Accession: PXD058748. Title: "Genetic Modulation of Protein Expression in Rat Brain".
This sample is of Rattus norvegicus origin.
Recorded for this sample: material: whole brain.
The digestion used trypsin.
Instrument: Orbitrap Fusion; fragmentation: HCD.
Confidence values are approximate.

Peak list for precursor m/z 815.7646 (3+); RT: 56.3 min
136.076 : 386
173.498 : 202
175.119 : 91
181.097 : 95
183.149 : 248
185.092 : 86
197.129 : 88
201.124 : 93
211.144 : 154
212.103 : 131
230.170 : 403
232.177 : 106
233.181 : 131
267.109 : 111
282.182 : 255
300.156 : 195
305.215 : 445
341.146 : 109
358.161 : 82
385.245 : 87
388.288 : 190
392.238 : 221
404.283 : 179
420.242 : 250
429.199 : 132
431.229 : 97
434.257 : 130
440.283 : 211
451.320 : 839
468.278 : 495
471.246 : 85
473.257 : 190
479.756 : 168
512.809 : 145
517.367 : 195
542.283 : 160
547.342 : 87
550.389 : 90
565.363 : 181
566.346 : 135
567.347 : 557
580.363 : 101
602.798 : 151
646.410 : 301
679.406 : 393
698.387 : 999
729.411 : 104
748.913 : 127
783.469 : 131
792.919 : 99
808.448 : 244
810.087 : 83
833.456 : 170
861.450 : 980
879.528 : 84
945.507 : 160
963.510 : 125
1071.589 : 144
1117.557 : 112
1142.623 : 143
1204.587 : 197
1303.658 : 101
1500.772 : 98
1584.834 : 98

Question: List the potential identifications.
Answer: [+304.2071]-YVMYPIAVSGDHENNK[+304.2071] (confident)

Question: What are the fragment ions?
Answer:
136.076	imm Y
183.149	internal PI-CO
211.144	internal PI
267.109	internal HE
282.182	internal PIA
305.215	whole tag
440.283	a1+
451.320	y1+
468.278	b1+
473.257	y5++
565.363	y2+
567.347	b2+
602.798	y8++
679.406	y3+
698.387	b3+
792.919	y12++
808.448	y4+
810.087	p-NH3+++
833.456	a4+
861.450	b4+
945.507	y5+
1071.589	b6+
1117.557	y7+
1142.623	b7+
1204.587	y8+
1303.658	y9+
1500.772	b11+
1584.834	y12+

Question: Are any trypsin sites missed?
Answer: Count: 0.